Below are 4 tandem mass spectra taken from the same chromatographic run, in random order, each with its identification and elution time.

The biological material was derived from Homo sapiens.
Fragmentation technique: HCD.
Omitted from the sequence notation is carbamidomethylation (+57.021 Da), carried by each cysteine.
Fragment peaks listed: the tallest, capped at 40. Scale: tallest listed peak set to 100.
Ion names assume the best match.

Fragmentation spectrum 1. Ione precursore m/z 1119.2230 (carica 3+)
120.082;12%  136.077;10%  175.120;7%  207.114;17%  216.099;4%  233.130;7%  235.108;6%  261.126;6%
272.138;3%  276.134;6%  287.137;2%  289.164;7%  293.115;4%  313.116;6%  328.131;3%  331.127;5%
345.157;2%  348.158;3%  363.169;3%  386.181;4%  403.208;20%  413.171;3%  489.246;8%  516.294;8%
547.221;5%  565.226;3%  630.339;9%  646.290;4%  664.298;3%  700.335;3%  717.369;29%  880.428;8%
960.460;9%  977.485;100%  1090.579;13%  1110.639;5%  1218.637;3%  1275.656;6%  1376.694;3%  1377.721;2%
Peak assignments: 977.485: y8 | 717.369: y6 | 403.208: y3 | 207.114: a2 | 1090.579: y9 | 120.082: immonium F | 136.077: immonium Y | 960.460: y8-NH3 | 630.339: y5 | 880.428: y7 | 489.246: y8^2+ | 516.294: y4 | 175.120: y1 | 289.164: y2 | 233.130: int(PY-CO) | 1275.656: y11 | 235.108: b2 | 313.116: int(QSD-H2O) | 276.134: int(FQ) | 261.126: int(PY) | 547.221: b5-H2O | 331.127: int(QSD) | 386.181: y3-NH3 | 216.099: int(QS) | 646.290: b6-H2O | 293.115: int(YE) | 1376.694: y12 | 1218.637: y10 | 363.169: b3 | 272.138: y2-NH3 | 348.158: int(PYS) | 664.298: b6 | 565.226: b5 | 700.335: y6-NH3 | 287.137: int(TGQ) | 345.157: b3-H2O
What it could be:
  SFQSDVYAFGIVLYELM[+15.9949]TGQLPYSNINNR | 0.99
Retention time: 61.7 min

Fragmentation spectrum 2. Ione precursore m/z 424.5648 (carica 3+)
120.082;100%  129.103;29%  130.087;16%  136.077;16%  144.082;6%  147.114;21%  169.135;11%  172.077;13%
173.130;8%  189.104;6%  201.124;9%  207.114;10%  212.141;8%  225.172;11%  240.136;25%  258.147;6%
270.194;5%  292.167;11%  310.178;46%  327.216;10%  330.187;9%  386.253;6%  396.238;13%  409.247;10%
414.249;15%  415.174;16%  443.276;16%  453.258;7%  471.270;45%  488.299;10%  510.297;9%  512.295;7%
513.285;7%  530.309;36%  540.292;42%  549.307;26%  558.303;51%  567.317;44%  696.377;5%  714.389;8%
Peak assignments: 120.082: immonium F | 558.303: b6 | 310.178: y2 | 471.270: b5 | 567.317: y5 | 540.292: b6-H2O | 530.309: a6 | 129.103: y1-H2O | 549.307: y5-H2O | 240.136: int(IGS-H2O) | 147.114: y1 | 136.077: immonium Y | 130.087: y1-NH3 | 443.276: a5 | 414.249: b4 | 396.238: b4-H2O | 292.167: y2-H2O | 409.247: y3 | 327.216: b3 | 510.297: y4 | 201.124: int(TV) | 714.389: y6 | 173.130: int(TV-CO) | 453.258: b5-H2O | 258.147: int(IGS) | 386.253: a4 | 696.377: y6-H2O | 270.194: b2
What it could be:
  RIGSGSFGTVYK | 0.99
Retention time: 33.3 min

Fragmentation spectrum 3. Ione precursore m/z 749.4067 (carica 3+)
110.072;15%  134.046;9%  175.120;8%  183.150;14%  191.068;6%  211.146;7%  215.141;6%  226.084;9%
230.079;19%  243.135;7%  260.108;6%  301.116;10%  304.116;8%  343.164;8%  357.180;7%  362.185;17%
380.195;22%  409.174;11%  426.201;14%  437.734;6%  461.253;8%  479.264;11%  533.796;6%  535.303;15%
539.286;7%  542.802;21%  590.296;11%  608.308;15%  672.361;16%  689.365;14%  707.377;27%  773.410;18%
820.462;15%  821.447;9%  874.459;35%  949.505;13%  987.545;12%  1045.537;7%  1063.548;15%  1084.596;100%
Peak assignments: 1084.596: y9 | 874.459: y7 | 707.377: b6 | 380.195: b3 | 542.802: y9^2+ | 773.410: y6 | 362.185: b3-H2O | 672.361: y5 | 820.462: b7 | 110.072: immonium H | 535.303: y4 | 608.308: b5 | 1063.548: b9 | 689.365: b6-H2O | 183.150: int(PL-CO) | 949.505: b8 | 987.545: y8 | 479.264: b4 | 590.296: b5-H2O | 175.120: y1 | 461.253: b4-H2O | 343.164: int(ENV) | 211.146: int(PL) | 1045.537: b9-H2O | 357.180: int(LEN) | 243.135: b2 | 533.796: y9-H2O^2+ | 215.141: a2 | 437.734: y7^2+
What it could be:
  ELHVEVLENVPLTTHNFVR | 0.99
Retention time: 50.4 min

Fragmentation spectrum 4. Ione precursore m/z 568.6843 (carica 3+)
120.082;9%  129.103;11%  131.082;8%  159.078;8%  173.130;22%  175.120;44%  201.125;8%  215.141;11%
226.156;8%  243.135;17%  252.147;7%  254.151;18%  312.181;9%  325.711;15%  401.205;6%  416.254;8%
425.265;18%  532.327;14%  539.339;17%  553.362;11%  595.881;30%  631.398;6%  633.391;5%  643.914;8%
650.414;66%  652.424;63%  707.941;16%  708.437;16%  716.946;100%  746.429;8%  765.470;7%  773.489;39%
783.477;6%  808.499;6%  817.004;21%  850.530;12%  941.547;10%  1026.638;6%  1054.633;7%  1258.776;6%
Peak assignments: 716.946: y12^2+ | 650.414: y5 | 652.424: y11^2+ | 175.120: y1 | 773.489: y13^2+ | 595.881: y10^2+ | 173.130: int(SI-CO) | 817.004: y14^2+ | 254.151: b3-H2O | 425.265: y3 | 539.339: y9^2+ | 243.135: int(IE) | 708.437: y12-NH3^2+ | 707.941: y12-H2O^2+ | 325.711: y5^2+ | 850.530: y7 | 553.362: y4 | 215.141: int(IE-CO) | 941.547: b9 | 312.181: y2 | 159.078: b2 | 131.082: a2 | 643.914: y11-NH3^2+ | 226.156: int(PK) | 201.125: int(SI) | 765.470: b14^2+ | 1054.633: b10 | 1026.638: a10 | 401.205: b4 | 808.499: y14-NH3^2+ | 633.391: y5-NH3
What it could be:
  ASIELLARSLPKIHR | 0.99
Retention time: 60.9 min